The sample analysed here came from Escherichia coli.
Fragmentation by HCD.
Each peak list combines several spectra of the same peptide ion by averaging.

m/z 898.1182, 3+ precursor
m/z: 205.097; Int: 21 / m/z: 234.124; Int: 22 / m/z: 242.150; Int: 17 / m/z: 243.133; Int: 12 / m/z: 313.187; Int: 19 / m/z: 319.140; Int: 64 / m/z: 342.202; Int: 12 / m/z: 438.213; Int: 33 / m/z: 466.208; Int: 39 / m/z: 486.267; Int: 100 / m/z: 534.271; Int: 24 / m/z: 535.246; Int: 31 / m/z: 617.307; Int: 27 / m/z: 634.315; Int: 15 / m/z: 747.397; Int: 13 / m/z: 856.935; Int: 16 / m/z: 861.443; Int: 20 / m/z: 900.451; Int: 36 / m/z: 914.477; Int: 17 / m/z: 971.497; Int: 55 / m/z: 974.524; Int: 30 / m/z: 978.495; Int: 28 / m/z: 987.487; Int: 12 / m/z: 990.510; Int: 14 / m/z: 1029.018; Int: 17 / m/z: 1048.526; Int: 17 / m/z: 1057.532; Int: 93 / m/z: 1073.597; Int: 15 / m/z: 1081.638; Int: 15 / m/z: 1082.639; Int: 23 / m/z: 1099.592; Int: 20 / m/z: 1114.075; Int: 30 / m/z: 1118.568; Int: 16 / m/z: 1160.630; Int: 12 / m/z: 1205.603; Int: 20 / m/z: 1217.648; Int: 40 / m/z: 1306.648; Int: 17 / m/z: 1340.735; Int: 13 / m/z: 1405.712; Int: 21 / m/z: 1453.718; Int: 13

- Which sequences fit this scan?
  GFNFIGTGVSGGEEGALKGPSIMPGGQK, probability 0.99

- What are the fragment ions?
  y5 (486.27), y23²⁺ (1057.53), b3 (319.14), y10 (971.50), b4 (466.21), y19²⁺ (900.45), a4 (438.21), y24²⁺ (1114.08), y21²⁺ (978.50), y6 (617.31), b2 (205.10), y11 (1099.59), y23-H2O²⁺ (1048.53), int GAL (242.15), y22²⁺ (1029.02), y9 (914.48), y18²⁺ (856.94), y14 (1340.74)

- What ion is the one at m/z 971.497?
  The m/z 971.497 peak is y10, meaning the last 10 residues (GPSIMPGGQK), charge 1+.

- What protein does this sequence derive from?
  6-phosphogluconate dehydrogenase, decarboxylating (gnd, P00350), residues 119 to 146.

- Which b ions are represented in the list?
  b2, b3 and b4.